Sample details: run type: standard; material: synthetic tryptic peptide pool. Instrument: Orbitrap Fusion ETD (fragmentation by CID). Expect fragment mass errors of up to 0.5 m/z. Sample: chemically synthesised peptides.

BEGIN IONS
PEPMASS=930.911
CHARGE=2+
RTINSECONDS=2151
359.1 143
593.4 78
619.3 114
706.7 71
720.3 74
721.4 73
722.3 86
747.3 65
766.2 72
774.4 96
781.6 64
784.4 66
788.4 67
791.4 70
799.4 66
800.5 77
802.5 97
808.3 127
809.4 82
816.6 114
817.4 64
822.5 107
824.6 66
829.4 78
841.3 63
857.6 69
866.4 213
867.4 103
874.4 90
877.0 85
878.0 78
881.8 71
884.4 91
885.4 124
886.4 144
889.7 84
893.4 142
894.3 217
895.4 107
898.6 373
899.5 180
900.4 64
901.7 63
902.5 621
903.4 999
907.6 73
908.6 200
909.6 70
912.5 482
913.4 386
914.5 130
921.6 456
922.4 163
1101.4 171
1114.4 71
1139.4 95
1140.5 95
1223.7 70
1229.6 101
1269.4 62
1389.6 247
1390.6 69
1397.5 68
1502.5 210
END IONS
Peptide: NMILC[Carbamidomethyl]QTDYEEGLM[Oxidation]K, almost certain, 99%
PTMs: carbamidomethylation on C5 and oxidation on M14
Calculated monoisotopic mass: 1859.8104 Da
Intensity explained: 22%
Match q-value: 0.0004
Stretches of unproven order: N1-M2, T7-D8, G12-K15
Annotation: {"y5": 593.4, "y6": 722.3, "y7": 885.4, "y9": 1101.4, "y10": 1229.6, "y11": 1389.6, "y12": 1502.5, "y13^2+": 808.3, "b3": 359.1, "b9": 1139.4, "b11": 1397.5, "y13-H2O^2+": 799.4, "p-H2O^2+": 921.6, "y11 isotope": 1390.6}